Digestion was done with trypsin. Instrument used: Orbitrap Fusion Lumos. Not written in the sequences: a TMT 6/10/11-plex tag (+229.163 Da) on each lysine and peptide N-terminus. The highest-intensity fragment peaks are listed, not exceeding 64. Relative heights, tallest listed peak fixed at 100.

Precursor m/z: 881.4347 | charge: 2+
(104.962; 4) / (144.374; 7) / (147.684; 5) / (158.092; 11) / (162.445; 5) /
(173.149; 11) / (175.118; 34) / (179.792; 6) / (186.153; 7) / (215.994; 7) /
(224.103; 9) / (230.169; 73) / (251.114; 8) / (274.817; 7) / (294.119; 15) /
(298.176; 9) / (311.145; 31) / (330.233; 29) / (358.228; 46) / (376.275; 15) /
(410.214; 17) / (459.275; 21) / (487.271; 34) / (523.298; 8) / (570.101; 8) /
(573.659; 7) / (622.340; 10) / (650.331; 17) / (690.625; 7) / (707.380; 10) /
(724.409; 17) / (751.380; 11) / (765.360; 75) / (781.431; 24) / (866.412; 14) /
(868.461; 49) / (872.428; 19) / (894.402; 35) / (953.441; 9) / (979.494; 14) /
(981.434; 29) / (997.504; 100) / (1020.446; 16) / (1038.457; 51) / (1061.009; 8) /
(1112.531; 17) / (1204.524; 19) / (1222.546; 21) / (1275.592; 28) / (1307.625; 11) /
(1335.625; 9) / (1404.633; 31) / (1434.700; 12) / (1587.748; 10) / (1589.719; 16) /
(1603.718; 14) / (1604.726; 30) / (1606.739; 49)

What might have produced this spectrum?
QEYDESGPSIVH[+15.9949]R
Confidence: 0.90

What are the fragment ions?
[(158.092, "y1-17"), (175.118, "y1"), (230.169, "whole tag"), (298.176, "int(PSI)"), (311.145, "y2-17"), (330.233, "a1"), (358.228, "b1"), (410.214, "y3-17"), (459.275, "a2"), (487.271, "b2"), (523.298, "y4-17"), (622.340, "a3"), (650.331, "b3"), (707.380, "y6-17"), (724.409, "y6"), (765.360, "b4"), (781.431, "y7"), (866.412, "a5"), (868.461, "y8"), (872.428, "p-18^2+"), (894.402, "b5"), (953.441, "a6"), (979.494, "y9-18"), (981.434, "b6"), (997.504, "y9"), (1020.446, "b7-18"), (1038.457, "b7"), (1112.531, "y10"), (1204.524, "b9-18"), (1222.546, "b9"), (1275.592, "y11"), (1307.625, "a10"), (1335.625, "b10"), (1404.633, "y12"), (1434.700, "b11"), (1587.748, "b12")]

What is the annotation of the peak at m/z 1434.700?
m/z 1434.700 corresponds to b11, i.e. the first 11 residues (QEYDESGPSIV), charge 1+.